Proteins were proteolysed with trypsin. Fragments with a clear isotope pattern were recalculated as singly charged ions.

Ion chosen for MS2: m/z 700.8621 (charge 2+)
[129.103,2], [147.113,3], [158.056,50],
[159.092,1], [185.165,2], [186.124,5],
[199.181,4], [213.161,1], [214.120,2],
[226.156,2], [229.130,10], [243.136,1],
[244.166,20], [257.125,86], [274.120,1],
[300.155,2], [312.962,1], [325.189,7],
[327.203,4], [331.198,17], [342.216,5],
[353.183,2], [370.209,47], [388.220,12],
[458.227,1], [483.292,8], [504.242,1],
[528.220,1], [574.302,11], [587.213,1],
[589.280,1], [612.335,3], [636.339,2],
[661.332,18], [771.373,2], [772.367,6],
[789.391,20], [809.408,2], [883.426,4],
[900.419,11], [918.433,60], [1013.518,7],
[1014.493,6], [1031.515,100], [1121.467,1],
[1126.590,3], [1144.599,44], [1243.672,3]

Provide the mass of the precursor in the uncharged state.
1399.710 Da; that is (m/z − 1.00728) times 2.

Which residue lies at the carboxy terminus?
Lysine (K).

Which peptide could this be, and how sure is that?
{"(carb)-NVILEQSWGSPK": "fairly confident"}

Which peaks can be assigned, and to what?
1031.515 = y9 | 257.125 = b2 | 918.433 = y8 | 158.056 = b1 | 370.209 = b3 | 1144.599 = y10 | 789.391 = y7 | 244.166 = y2 | 661.332 = y6 | 331.198 = y3 | 388.220 = y4 | 900.419 = y8-H2O | 574.302 = y5 | 229.130 = a2 | 483.292 = b4 | 772.367 = y7-NH3 | 1014.493 = y9-NH3 | 342.216 = a3 | 1126.590 = y10-H2O | 147.113 = y1 | 1243.672 = y11 | 612.335 = b5 | 353.183 = b3-NH3 | 771.373 = y7-H2O | 226.156 = y2-H2O | 185.165 = int. VI-CO | 129.103 = y1-H2O | 213.161 = int. VI | 243.136 = int. LE | 458.227 = int. LEQS | 274.120 = int. SW | 159.092 = immonium W